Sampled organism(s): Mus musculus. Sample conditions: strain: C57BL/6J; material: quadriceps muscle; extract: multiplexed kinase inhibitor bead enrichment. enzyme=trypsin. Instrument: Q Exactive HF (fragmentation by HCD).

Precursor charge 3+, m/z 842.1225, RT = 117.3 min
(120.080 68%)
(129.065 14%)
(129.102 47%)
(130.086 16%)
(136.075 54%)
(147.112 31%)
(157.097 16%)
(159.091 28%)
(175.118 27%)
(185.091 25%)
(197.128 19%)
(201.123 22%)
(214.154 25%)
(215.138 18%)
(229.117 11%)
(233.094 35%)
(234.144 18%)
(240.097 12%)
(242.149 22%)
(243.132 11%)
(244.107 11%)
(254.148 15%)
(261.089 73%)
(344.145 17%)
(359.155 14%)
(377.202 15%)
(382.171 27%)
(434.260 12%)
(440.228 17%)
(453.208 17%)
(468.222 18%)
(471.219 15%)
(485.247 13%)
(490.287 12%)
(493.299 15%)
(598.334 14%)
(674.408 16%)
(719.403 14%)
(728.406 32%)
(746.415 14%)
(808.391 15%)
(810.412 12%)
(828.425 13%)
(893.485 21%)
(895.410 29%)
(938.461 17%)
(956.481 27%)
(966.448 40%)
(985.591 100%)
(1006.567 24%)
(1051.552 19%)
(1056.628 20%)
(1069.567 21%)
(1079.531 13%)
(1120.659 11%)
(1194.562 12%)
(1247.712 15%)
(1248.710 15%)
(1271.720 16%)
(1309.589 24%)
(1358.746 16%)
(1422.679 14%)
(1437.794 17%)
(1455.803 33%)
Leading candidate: QIGWLTEQLPSGGTAPTLALLTEK
Match confidence: 0.99
Alternative assignments: none
Modifications: none; Matched intensity: 50%; Bond coverage: 14 of 23; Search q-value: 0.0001; From protein: Alpha-1-syntrophin (Snta1, Q61234); Residues: 290-313; Protein's organism: Mus musculus; Order taken from the database: Q1-I2, G3-W4, T6-E7, G12-T14, P16-L18, A19-L20, T22-E23
Peak annotations: 129.102 [y1-H2O+], 130.086 [y1-NH3+], 147.112 [y1+], 157.097 [internal-PS-CO], 159.091 [Imm-W], 185.091 [internal-PS], 197.128 [internal-LT-H2O], 214.154 [a2+], 215.138 [internal-LT], 242.149 [b2+], 244.107 [internal-GW], 359.155 [internal-TEQ], 377.202 [y3+], 468.222 [b4-NH3+], 471.219 [internal-PSGGTA], 485.247 [b4+], 490.287 [y4+], 493.299 [y9++], 598.334 [b5+], 674.408 [y6+], 719.403 [y15-H2O++], 728.406 [y15++], 810.412 [b7-H2O+], 828.425 [b7+], 956.481 [b8+], 985.591 [y9+], 1051.552 [b9-H2O+], 1056.628 [y10+], 1069.567 [b9+], 1271.720 [y13+], 1358.746 [y14+], 1437.794 [y15-H2O+], 1455.803 [y15+]